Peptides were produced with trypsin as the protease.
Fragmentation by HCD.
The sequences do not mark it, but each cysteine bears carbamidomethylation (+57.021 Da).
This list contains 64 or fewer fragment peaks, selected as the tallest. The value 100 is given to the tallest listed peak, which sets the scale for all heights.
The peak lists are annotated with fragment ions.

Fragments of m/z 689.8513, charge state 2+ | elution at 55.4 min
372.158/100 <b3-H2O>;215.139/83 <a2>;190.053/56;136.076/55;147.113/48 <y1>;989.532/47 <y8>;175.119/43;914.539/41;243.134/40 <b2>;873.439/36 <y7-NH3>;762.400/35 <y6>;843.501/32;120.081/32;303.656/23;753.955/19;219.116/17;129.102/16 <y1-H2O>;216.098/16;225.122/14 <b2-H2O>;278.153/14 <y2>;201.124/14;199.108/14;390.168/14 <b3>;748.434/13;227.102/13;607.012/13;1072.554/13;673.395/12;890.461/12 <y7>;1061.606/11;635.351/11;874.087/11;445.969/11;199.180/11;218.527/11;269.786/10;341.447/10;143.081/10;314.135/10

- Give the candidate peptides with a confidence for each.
  ELM(+15.99)VQLEELMK, 0.99

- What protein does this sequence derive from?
  Dystrobrevin beta (DTNB, O60941, Homo sapiens), residues 505 to 515.

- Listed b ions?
  b2 and b3.

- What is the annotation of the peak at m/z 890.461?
  The m/z 890.461 peak is y7, meaning the last 7 residues (QLEELMK), charge 1+.